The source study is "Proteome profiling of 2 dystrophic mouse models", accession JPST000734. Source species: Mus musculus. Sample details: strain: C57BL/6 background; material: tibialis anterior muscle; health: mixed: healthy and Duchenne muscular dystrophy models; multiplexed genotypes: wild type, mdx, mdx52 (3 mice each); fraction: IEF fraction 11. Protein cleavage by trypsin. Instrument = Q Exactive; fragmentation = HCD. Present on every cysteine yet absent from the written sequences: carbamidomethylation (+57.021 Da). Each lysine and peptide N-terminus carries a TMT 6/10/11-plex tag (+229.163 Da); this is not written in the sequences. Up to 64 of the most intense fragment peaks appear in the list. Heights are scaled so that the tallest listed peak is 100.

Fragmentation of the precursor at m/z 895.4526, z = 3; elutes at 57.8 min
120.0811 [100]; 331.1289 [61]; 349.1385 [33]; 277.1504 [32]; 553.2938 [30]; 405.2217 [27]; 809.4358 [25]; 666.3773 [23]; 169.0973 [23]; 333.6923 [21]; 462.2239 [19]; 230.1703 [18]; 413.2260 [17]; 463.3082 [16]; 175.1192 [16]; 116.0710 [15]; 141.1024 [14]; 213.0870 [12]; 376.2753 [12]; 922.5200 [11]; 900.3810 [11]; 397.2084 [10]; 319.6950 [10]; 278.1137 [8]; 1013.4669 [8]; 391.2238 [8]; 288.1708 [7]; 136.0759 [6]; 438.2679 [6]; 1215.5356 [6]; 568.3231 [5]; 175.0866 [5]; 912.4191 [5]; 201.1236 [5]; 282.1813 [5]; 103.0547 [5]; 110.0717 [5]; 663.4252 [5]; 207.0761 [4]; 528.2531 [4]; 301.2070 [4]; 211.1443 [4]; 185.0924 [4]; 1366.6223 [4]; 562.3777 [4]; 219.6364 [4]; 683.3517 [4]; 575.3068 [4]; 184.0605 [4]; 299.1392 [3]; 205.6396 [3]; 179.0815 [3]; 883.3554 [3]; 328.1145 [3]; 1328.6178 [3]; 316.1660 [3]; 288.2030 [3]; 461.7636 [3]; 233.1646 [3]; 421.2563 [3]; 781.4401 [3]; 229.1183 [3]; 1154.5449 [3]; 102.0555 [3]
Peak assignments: 175.1192 [y1], 421.2563 [y3], 568.3231 [y4], 683.3517 [y5], 912.4191 [y7], 1154.5449 [y9], 1366.6223 [y11], 301.2070 [b1], 438.2679 [b2], 219.6364 [b2++], 553.2938 [b3], 277.1504 [b3++], 666.3773 [b4], 333.6923 [b4++], 809.4358 [b5], 405.2217 [b5++], 922.5200 [b6], 461.7636 [b6++], 781.4401 [a5], 141.1024 [internal PA-CO], 169.0973 [internal PA], 185.0924 [internal DP-CO], 201.1236 [internal DL-CO], 211.1443 [internal LP], 213.0870 [internal DP], 229.1183 [internal DL], 282.1813 [internal LPA], 328.1145 [internal DPD], 397.2084 [internal PALD], 102.0555 [immonium E], 110.0717 [immonium H], 120.0811 [immonium F], 230.1703 [intact tag]
Proposed sequence: AHDLE[+14.0157]LPALDPDLENDDFFVR (0.90)
Calculated mass: 2683.3333 Da
Backbone bonds with an ion: 13 of 20
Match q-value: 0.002
Observed mass: 2683.336 Da
Stretches of unproven order: P7-D10, P11-D12, L13-E14, N15-D16, F19-V20